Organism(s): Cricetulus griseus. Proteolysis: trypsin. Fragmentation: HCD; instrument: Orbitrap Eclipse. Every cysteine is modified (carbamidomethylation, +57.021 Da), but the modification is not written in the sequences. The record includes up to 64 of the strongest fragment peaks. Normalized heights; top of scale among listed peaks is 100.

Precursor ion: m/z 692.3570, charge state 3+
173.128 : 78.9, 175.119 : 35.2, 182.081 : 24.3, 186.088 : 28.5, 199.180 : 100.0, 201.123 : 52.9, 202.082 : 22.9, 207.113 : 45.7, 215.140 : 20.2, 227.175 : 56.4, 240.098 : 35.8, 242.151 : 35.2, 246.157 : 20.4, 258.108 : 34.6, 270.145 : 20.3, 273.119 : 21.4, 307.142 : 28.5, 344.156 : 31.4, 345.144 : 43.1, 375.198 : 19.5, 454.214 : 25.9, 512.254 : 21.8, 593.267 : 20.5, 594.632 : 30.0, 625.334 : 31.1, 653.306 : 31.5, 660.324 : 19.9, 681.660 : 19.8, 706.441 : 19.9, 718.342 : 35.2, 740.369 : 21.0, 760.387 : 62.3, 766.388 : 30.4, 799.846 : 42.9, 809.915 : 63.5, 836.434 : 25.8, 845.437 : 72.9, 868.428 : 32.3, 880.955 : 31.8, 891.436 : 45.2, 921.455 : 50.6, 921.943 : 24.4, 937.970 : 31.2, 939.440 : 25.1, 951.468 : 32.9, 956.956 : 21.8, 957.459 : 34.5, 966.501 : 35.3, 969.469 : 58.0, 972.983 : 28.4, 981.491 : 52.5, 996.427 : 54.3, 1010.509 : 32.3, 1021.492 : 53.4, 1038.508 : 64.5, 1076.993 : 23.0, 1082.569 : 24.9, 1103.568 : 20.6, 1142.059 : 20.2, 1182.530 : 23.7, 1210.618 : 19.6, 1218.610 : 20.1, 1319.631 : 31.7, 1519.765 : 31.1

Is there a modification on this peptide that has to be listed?
The answer is no.

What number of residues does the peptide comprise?
Residues: 19.

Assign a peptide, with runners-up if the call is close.
1) ISNAAVSITDHTVLAQFCK, probability 99%

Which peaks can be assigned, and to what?
y2 at 307.142, y3 at 454.214, y5 at 653.306, y6 at 766.388, y8 at 966.501, y9 at 1103.568, y10 at 1218.610, y11 at 1319.631, y11++ at 660.324, y13 at 1519.765, y13++ at 760.387, y14++ at 809.915, y15++ at 845.437, y16++ at 880.955, y17++ at 937.970, y18++ at 981.491, b2 at 201.123, b12 at 1210.618, y15-H2O++ at 836.434, y18-NH3++ at 972.983, b7-H2O at 625.334, a2 at 173.128, internal AAV at 242.151, internal SNA at 273.119, internal SNAA at 344.156
Further peaks fit a co-eluting peptide: LLEQLQEMGQEKEQLTQDLHEAR/4 at m/z 692.35, with y1 at 175.119, b2 at 227.175, y2 at 246.157, y3 at 375.198, y4 at 512.254, y6 at 740.369, y7 at 868.428, y8 at 969.469